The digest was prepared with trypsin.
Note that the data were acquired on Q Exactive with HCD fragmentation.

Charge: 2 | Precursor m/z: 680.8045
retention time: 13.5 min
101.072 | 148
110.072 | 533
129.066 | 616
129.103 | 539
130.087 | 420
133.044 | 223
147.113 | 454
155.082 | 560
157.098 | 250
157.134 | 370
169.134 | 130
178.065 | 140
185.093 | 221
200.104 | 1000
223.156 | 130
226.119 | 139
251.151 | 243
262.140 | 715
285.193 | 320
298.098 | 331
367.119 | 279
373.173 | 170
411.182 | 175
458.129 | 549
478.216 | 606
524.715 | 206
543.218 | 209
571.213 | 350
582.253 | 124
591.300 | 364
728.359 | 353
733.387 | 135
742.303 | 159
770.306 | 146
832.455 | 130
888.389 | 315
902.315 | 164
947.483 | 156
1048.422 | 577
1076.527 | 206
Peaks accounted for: 147.113 y1 +K | 262.140 y2 +D | 478.216 y4 +SE | 591.300 y5 +L | 728.359 y6 +H | 888.389 y7 +C[+57.0215] | 1048.422 y8 +C[+57.0215] | 524.715 y8++ | 129.066 b2 +AG | 200.104 b3 +A | 770.306 b7 | 129.103 y1-H2O | 130.087 y1-NH3 | 373.173 y3-H2O | 101.072 a2 | 223.156 int(HL-CO) | 251.151 int(HL) | 298.098 int(C[+57.0215]H) | 411.182 int(C[+57.0215]HL) | 458.129 int(C[+57.0215]C[+57.0215]H) | 571.213 int(IC[+57.0215]C[+57.0215]H) | 110.072 immonium H | 133.044 immonium C(cam)
Hits:
* AGAIC[+57.0215]C[+57.0215]HLSEDK, 0.99
Modified residues: carbamidomethylation on C5 and carbamidomethylation on C6
Monoisotopic mass: 1359.5911 Da
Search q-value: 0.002
Stretches of unproven order: A1-G2, S9-E10